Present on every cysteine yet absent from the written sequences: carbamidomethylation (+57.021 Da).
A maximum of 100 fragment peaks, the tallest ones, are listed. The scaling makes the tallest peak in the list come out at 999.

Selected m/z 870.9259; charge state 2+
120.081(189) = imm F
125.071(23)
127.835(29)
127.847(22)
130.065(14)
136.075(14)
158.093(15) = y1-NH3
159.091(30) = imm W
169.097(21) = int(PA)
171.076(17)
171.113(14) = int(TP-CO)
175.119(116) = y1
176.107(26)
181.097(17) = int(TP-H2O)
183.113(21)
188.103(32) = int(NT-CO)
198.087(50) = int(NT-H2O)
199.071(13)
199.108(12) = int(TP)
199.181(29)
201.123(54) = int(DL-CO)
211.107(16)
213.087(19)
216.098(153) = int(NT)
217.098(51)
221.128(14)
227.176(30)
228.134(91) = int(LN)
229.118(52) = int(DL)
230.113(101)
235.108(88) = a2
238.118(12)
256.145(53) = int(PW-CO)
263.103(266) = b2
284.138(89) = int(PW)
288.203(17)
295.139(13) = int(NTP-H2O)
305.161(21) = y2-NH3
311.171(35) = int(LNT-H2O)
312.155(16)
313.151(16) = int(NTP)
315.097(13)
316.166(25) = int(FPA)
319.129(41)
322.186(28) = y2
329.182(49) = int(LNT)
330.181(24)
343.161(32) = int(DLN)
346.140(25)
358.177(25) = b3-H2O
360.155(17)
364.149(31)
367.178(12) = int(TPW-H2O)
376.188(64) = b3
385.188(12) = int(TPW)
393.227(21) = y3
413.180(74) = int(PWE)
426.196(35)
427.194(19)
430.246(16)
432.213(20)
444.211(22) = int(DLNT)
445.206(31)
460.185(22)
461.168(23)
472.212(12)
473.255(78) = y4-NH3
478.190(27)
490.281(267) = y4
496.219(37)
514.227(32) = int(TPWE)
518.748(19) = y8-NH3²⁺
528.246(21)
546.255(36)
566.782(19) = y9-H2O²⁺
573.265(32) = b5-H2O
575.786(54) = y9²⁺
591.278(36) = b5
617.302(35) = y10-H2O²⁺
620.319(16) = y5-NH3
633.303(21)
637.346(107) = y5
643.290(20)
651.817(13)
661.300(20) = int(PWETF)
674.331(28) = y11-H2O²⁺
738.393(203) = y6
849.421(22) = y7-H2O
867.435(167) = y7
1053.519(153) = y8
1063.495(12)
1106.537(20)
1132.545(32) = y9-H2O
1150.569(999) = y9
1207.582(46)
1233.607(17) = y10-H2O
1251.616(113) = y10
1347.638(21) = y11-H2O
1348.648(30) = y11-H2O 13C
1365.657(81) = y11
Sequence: FDLNTPWETFPAFR
Assignment confidence: 99%
Not ruled out: n/a
Theoretical neutral mass: 1739.8308 Da
Explained intensity: 80%
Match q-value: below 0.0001
Taxon: Caenorhabditis elegans
Measured neutral mass: 1739.837 Da

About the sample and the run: Organisms in this study: Caenorhabditis elegans and Homo sapiens. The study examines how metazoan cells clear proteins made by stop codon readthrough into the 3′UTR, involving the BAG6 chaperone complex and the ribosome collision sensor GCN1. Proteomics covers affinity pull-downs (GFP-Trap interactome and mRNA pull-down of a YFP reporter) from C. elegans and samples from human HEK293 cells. Protease for the digest: trypsin. Which instrument and fragmentation? Q Exactive HF and HCD.